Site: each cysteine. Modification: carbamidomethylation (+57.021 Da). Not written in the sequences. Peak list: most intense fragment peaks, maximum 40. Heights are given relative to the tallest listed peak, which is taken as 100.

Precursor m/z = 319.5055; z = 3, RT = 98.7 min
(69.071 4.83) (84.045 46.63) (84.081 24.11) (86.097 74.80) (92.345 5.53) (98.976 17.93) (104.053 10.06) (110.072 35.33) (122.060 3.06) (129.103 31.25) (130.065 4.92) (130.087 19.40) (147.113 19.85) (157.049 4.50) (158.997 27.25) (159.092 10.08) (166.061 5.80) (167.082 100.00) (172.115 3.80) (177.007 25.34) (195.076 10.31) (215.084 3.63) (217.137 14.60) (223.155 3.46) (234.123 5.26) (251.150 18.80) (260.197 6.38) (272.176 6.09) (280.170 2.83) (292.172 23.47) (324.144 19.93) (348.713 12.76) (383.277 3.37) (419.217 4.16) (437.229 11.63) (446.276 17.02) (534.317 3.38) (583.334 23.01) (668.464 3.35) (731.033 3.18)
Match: EMIHWIK
Posterior probability: 99%
Elemental formula: C45H69N11O10S
Intensity explained: 55%
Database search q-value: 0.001
Order taken from the database: E1-M2
Assigned peaks:
(69.071 4.83)[unknown] (84.045 46.63)[imm(E-18)] (84.081 24.11)[imm(K-17)] (86.097 74.80)[imm(L/I)] (92.345 5.53)[unknown] (98.976 17.93)[unknown] (104.053 10.06)[imm(M)] (110.072 35.33)[imm(H)] (122.060 3.06)[unknown] (129.103 31.25)[y1-18] (130.065 4.92)[unknown] (130.087 19.40)[y1-17] (147.113 19.85)[y1] (157.049 4.50)[unknown] (158.997 27.25)[unknown] (159.092 10.08)[imm(W)] (166.061 5.80)[unknown] (167.082 100.00)[unknown] (172.115 3.80)[unknown] (177.007 25.34)[unknown] (195.076 10.31)[unknown] (215.084 3.63)[unknown] (217.137 14.60)[unknown] (223.155 3.46)[unknown] (234.123 5.26)[unknown] (251.150 18.80)[unknown] (260.197 6.38)[y2] (272.176 6.09)[unknown] (280.170 2.83)[unknown] (292.172 23.47)[y4^2] (324.144 19.93)[unknown] (348.713 12.76)[y5^2] (383.277 3.37)[unknown] (419.217 4.16)[unknown] (437.229 11.63)[int(IHW)] (446.276 17.02)[y3] (534.317 3.38)[unknown] (583.334 23.01)[y4] (668.464 3.35)[unknown] (731.033 3.18)[unknown]

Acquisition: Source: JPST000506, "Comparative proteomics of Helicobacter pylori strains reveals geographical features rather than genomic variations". Recorded for this sample: organism: Helicobacter pylori. The sample was digested using trypsin.